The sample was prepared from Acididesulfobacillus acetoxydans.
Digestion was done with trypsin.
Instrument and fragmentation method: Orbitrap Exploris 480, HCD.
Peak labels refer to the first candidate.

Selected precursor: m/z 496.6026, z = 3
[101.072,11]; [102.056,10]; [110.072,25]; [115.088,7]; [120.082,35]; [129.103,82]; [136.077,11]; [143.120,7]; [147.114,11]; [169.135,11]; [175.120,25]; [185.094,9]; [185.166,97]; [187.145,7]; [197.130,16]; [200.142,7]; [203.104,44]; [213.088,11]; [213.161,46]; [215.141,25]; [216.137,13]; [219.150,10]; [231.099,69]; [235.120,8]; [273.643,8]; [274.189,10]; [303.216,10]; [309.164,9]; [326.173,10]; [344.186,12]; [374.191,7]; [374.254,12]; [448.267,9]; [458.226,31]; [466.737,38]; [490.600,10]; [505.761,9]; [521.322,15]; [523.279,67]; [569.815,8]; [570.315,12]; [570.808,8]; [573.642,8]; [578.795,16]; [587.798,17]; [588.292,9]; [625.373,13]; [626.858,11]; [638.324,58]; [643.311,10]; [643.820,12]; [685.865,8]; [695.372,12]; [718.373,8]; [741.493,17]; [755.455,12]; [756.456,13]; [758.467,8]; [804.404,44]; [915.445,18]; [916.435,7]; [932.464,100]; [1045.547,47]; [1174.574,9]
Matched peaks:
175.12	y1
303.22	y2
374.25	y3
521.32	y4
804.40	y7
932.46	y8
466.74	y8++
1045.55	y9
523.28	y9++
587.80	y10++
638.32	y11++
213.16	b2
915.45	y8-NH3
458.23	y8-NH3++
578.80	y10-H2O++
685.87	y12-H2O++
185.17	a2
490.60	parent-H2O+++
187.15	internal-LT-CO
197.13	internal-LT-H2O
200.14	internal-AK
203.10	internal-TE-CO
213.09	internal-TE-H2O
215.14	internal-LT
231.10	internal-TE
326.17	internal-LTE-H2O
344.19	internal-LTE
101.07	imm(Q)
102.06	imm(E)
120.08	imm(F)
Peptide: VLTEIQN[Ammonia-loss]GEFAKR
Confidence: likely, 70%
Measured neutral mass: 1486.786 Da